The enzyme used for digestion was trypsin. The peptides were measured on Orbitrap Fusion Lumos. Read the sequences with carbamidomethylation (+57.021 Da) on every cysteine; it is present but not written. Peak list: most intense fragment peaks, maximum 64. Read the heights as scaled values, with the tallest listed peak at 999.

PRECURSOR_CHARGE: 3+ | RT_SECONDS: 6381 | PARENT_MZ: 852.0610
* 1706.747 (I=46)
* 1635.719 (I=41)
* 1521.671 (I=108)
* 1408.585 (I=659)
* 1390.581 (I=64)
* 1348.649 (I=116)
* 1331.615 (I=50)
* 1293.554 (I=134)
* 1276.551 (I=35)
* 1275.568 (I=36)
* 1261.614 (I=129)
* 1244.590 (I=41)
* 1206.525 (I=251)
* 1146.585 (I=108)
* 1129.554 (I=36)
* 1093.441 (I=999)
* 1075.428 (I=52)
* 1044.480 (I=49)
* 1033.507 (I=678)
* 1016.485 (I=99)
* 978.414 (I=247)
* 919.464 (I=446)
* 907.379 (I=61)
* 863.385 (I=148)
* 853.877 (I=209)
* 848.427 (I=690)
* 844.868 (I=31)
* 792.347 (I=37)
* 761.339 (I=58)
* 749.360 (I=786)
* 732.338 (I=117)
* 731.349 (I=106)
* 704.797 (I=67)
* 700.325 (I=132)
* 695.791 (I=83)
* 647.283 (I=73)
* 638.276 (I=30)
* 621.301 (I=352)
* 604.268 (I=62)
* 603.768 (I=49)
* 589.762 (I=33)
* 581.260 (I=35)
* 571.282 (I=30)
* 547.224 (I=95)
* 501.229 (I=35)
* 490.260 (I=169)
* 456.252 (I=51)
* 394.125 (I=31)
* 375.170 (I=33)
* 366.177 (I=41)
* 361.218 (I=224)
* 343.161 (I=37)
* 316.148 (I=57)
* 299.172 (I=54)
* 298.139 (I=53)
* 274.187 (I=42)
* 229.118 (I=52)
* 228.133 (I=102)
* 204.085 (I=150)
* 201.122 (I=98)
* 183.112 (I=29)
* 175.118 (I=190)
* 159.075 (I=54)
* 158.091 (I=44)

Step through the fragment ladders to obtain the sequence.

The precursor appears at m/z 852.0610 with charge 3+; its neutral mass is 2553.161 Da.

y series, C-terminal end first, starting from the mass of water plus a proton (19.018):
y1 175.118: +156.100 = R
y2 274.187: +99.069 = V
y3 361.218: +87.031 = S
y4 490.260: +129.042 = E
y5 621.301: +131.041 = M
y6 749.360: +128.059 = Q
y7 848.427: +99.067 = V
y8 919.464: +71.037 = A
y9 1033.507: +114.043 = N
y10 1146.585: +113.078 = L/I
y11 1261.614: +115.029 = D
y12 1348.649: +87.035 = S
Last y ion to whole peptide (MH+): 1205.52 = residues left unassigned

The b ions, taken from the N-terminus, build up from a proton (1.007):
b? 456.252: +455.245 = residues left unassigned
b? 571.282: +115.030 = D
b? 700.325: +129.043 = E
b? 863.385: +163.060 = Y
b? 978.414: +115.029 = D
b? 1093.441: +115.027 = D
b? 1206.525: +113.084 = L/I
b? 1293.554: +87.029 = S
b? 1408.585: +115.031 = D
b? 1521.671: +113.086 = L/I
b? 1635.719: +114.048 = N
b? 1706.747: +71.028 = A

These singly charged ions give only part of the sequence: {455.245}DEYDDLSDLNAVQMESVR. Leu and Ile weigh the same, so both are written L.

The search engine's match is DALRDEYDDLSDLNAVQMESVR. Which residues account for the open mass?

455.245 Da is DALR, whose residues add up to 455.249.
Total: 2553.165 Da calculated, 2553.161 Da from the precursor.

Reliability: 0.99
Fragment assignments:
1093.44 → b(9)
749.36 → y(6)
848.43 → y(7)
1033.51 → y(9)
1408.59 → b(12)
919.46 → y(8)
621.30 → y(5)
1206.53 → b(10)
978.41 → b(8)
361.22 → y(3)
853.88 → b(15)++
175.12 → y(1)
490.26 → y(4)
863.39 → b(7)
1293.55 → b(11)
700.33 → b(6)
1261.61 → y(11)
732.34 → y(6)-NH3
1348.65 → y(12)
1146.59 → y(10)
1521.67 → b(13)
731.35 → y(6)-H2O
228.13 → LN internal
1016.49 → y(9)-NH3
201.12 → LS internal
547.22 → b(9)++
695.79 → b(12)-H2O++
647.28 → b(11)++
704.80 → b(12)++
1390.58 → b(12)-H2O
604.27 → b(10)++ iso1
761.34 → b(13)++
316.15 → DLS internal
299.17 → LNA internal
159.08 → a(2)
298.14 → DLS-H2O internal
1075.43 → b(9)-H2O
229.12 → DL internal
456.25 → b(4)
1331.62 → y(12)-NH3
603.77 → b(10)++
1706.75 → b(15)
158.09 → y(1)-NH3
274.19 → y(2)
366.18 → y(6)-H2O++
1244.59 → y(11)-NH3
1635.72 → b(14)
343.16 → DLN internal
844.87 → b(15)-H2O++
394.13 → YDD internal
571.28 → b(5)
638.28 → b(11)-H2O++
183.11 → LS-H2O internal